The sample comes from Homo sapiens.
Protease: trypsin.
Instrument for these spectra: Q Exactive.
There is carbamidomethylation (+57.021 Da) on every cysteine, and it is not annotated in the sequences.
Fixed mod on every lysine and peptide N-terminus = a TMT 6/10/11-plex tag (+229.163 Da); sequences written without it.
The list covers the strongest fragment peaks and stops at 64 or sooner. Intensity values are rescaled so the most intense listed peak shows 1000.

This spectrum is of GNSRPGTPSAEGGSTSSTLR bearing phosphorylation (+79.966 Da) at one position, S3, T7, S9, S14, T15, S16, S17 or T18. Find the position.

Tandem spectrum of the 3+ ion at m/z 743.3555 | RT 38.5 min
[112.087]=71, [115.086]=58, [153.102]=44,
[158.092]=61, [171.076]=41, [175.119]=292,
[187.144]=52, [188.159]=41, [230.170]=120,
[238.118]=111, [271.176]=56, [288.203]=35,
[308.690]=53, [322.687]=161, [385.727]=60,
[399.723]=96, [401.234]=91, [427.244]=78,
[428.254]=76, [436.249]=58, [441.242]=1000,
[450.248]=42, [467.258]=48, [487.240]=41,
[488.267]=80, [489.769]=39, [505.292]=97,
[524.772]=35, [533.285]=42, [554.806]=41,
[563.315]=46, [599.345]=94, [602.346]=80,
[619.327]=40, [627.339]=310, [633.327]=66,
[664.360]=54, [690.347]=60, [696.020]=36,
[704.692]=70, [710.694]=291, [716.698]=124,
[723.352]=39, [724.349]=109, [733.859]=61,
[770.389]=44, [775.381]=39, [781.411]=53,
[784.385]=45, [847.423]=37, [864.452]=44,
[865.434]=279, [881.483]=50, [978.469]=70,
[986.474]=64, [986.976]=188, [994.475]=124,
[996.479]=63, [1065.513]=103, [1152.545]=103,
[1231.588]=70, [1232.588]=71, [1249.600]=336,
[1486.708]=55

GNSRPGT[+79.9663]PSAEGGSTSSTLR, with T7 as the site. Localization to T7 is in line with y12 at 1152.545 and y13 at 1249.600; localization to S9 is not. The observation of b4²⁺ at 322.687, b6²⁺ at 399.723 and b3 at 488.267 is consistent with T7 and inconsistent with S3. The assignment to T7 agrees with y10 at 994.475, y12 at 1152.545 and y13 at 1249.600, while the assignment to S14 does not.

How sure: high
Peak identities: 112.09 immonium R-NH3; 158.09 y1-NH3; 175.12 y1; 230.17 intact tag; 271.18 y2-NH3; 288.20 y2; 322.69 b4²⁺; 399.72 b6²⁺; 401.23 b2; 441.24 b7-H3PO4²⁺; 488.27 b3; 489.77 b8-H3PO4²⁺; 533.29 b9-H3PO4²⁺; 563.32 y5; 627.34 b4-NH3; 633.33 b11-H3PO4²⁺; 664.36 y6; 690.35 b13-H3PO4²⁺; 710.69 prec-H3PO4³⁺; 733.86 b14-H3PO4²⁺; 781.41 b6-NH3; 784.39 b15-H3PO4²⁺; 847.42 y9-H2O; 865.43 y9; 881.48 b7-H3PO4; 994.48 y10; 1065.51 y11; 1152.55 y12; 1231.59 y13-H2O; 1232.59 y13-H2O 13C; 1249.60 y13; 1486.71 y16-H3PO4